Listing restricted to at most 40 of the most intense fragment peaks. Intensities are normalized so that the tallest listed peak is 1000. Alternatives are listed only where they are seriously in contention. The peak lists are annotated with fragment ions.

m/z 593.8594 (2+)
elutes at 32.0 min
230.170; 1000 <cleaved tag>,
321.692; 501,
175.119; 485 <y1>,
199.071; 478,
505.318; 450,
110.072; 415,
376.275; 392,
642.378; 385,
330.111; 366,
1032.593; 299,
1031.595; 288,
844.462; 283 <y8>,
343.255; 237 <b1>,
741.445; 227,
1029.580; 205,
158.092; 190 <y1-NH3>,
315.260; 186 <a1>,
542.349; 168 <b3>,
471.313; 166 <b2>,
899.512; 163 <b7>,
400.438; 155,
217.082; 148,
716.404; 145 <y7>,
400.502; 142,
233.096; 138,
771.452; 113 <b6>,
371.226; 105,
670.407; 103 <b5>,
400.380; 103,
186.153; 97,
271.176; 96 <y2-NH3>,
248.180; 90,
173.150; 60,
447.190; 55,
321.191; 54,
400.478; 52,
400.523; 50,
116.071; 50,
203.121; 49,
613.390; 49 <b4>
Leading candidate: [+229.1629]-LQAAGTQLR
Probability correct: 0.99
Also possible: -
Modifications: a TMT 6/10/11-plex tag on the N-terminus | Monoisotopic mass: 1185.7033 Da | Precursor error: +0.8 ppm | Bonds covered: 8 of 8 | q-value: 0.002 | Protein match: Laminin subunit alpha-5 (Lama5, F1MAN8) | Precursor neutral mass: 1185.704 Da

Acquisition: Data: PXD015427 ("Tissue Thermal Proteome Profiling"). Organism of origin: Rattus norvegicus. Peptides were generated by digestion with trypsin. Precursors were fragmented using HCD; instrument: Q Exactive.